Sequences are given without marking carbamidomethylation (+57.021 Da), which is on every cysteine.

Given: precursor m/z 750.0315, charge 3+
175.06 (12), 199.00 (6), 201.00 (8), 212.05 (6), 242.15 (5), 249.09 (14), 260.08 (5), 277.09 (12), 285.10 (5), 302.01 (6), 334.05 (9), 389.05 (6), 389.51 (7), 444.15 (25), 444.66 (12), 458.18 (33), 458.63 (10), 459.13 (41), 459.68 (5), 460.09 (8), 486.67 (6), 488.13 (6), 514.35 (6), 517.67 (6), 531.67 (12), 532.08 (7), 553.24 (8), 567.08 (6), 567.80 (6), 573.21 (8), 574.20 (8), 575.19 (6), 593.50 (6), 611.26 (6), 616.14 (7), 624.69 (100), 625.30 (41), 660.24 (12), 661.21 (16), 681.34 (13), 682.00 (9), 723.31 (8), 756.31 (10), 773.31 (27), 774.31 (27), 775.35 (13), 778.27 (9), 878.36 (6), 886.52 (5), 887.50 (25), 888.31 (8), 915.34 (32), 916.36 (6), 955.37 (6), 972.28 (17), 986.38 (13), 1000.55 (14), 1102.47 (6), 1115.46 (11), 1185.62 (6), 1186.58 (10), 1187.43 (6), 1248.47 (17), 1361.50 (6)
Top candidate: FETDREHFADLLLSN(deam)HFR
Confidence: 95%
Backbone bonds with an ion: 11 of 17
Identified fragments: y1+ at 175.06, y3+ at 459.13, y5+ at 661.21, y6+ at 774.31, y7+ at 887.50, y7++ at 444.15, y8+ at 1000.55, y10+ at 1186.58, y14++ at 878.36, y16++ at 986.38, b2+ at 277.09, b6+ at 778.27, b7+ at 915.34, b7++ at 458.18, b8++ at 531.67, b10+ at 1248.47, b10++ at 624.69, b11+ at 1361.50, b11++ at 681.34, y6-H2O+ at 756.31, b15-H2O++ at 886.52, a2+ at 249.09, y9+ or b9-H2O+ at 1115.46, y6+ 13C at 775.35, y7+ 13C at 888.31, b7+ 13C at 916.36, y10+ 13C at 1187.43

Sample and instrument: The enzyme used for digestion was trypsin. MS/MS fragmentation: HCD. Fragment m/z values are accurate only to about 0.5.